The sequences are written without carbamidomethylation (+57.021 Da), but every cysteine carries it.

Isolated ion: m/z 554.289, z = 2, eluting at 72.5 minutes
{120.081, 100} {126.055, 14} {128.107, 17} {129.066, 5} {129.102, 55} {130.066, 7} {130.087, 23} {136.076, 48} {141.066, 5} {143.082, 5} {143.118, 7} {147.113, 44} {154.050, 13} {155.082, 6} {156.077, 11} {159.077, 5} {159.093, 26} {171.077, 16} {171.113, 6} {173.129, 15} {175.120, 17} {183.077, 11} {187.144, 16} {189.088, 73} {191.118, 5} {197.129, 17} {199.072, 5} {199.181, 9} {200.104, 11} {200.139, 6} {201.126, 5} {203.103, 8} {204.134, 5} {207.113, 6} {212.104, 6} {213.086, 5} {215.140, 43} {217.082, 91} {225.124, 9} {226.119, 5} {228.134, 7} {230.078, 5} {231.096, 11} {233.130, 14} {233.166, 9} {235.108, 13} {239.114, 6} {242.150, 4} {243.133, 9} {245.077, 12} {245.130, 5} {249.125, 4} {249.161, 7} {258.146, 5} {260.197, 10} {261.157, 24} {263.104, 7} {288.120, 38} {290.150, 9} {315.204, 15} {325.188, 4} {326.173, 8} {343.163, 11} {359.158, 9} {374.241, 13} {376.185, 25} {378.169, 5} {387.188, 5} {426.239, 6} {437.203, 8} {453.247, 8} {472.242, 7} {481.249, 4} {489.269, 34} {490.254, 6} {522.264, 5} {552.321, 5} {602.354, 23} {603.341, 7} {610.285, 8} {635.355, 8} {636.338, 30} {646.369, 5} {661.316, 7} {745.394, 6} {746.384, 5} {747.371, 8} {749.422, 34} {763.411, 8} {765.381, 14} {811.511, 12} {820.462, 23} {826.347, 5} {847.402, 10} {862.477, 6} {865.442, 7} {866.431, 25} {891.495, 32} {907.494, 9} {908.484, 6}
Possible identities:
#1 SEAAFIDNLK	near certain
Modifications: none | Theoretical neutral mass: 1106.5608 Da | Share of listed intensity explained: 44% | Cleavages seen: 8 of 9 | Residues the ladder does not order: S1-E2
Fragment ions: 120.08 F immonium, 129.10 y1-H2O+, 130.09 y1-NH3+, 147.11 y1+, 189.09 a2+, 199.07 b2-H2O+, 217.08 b2+, 260.20 y2+, 288.12 b3+, 290.15 AAF internal, 343.16 IDN internal, 359.16 b4+, 374.24 y3+, 472.24 y4-NH3+, 489.27 y4+, 602.35 y5+, 749.42 y6+, 820.46 y7+, 891.50 y8+

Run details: Sampled organism(s): Bombyx mori. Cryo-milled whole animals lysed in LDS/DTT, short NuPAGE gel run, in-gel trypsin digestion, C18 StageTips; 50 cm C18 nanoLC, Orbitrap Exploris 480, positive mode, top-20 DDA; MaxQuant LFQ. The sample: material: whole animal; time: pupa, day 3 post-pupation; stage: pupa. Protease for the digest: trypsin. The peptide ions were fragmented by HCD; the mass spectrometer was Orbitrap Exploris 480.